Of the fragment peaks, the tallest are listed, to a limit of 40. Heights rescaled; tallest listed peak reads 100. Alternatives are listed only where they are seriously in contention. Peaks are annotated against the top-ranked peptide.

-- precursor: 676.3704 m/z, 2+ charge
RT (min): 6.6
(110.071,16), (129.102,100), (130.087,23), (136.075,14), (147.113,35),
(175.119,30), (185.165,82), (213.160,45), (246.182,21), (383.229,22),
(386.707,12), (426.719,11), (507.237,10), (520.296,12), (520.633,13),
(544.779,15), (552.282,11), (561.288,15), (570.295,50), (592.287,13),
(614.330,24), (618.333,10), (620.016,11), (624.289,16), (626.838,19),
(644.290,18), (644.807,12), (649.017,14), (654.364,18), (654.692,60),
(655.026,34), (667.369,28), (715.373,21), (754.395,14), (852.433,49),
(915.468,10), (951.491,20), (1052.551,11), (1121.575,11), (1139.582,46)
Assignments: 147.113 -> y1 | 246.182 -> y2 | 614.330 -> y5 | 715.373 -> y6 | 852.433 -> y7 | 426.719 -> y7^2 | 1052.551 -> y9 | 1139.582 -> y10 | 570.295 -> y10^2 | 626.838 -> y11^2 | 213.160 -> b2 | 129.102 -> y1-H2O | 130.087 -> y1-NH3 | 1121.575 -> y10-H2O | 561.288 -> y10-H2O^2 | 383.229 -> b4-H2O | 544.779 -> b10-H2O^2 | 185.165 -> a2 | 667.369 -> precursor-H2O^2 | 110.071 -> imm(H)
Leading candidate: VLSTVHTH[Carbamidomethyl]SSVK
ID confidence: 0.75
Runners-up: something else (prob. 0.25)

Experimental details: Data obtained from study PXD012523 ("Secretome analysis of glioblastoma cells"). Sample organism: Homo sapiens. Recorded for this sample: strain: LN308 glioblastoma cell line; material: conditioned medium (secretome); medium: serum-free DMEM; extract: ethanol-precipitated proteins, tryptic digest. Enzyme used for proteolysis: trypsin. The mass spectrometer used was Q Exactive, with HCD as the fragmentation method.